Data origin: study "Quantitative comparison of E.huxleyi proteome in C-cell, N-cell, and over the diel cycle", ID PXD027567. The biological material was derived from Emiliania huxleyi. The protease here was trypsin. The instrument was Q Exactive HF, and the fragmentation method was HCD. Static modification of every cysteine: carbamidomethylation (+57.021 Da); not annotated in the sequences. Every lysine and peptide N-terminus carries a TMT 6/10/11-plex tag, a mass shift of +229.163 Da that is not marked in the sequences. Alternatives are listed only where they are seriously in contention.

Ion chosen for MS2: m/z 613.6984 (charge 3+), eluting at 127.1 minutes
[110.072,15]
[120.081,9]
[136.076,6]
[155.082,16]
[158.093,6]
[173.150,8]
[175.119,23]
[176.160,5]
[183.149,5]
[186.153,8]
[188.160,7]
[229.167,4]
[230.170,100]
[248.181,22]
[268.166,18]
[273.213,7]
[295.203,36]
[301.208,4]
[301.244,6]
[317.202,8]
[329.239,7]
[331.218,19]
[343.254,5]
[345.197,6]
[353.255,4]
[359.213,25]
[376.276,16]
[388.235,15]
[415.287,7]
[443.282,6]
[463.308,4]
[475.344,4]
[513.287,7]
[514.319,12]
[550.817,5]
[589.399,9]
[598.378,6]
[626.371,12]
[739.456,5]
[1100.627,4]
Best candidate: EPGLLPLDADGKR 0.99
Modifications: only the fixed ones | Mass error: +3.6 ppm | Intensity explained: 59% | From protein: MPN domain-containing protein (EMIHUDRAFT_451733, R1C008) | Position in protein: 129-141
Marked peaks: 158.093: y_1-17, 175.119: y_1, 230.170: intact tag, 268.166: PGL internal, 295.203: y_3^2, 331.218: a_1, 359.213: b_1, 388.235: y_5^2, 513.287: b_3, 550.817: y_8^2, 589.399: y_3, 598.378: a_4, 626.371: b_4, 739.456: b_5, 1100.627: y_8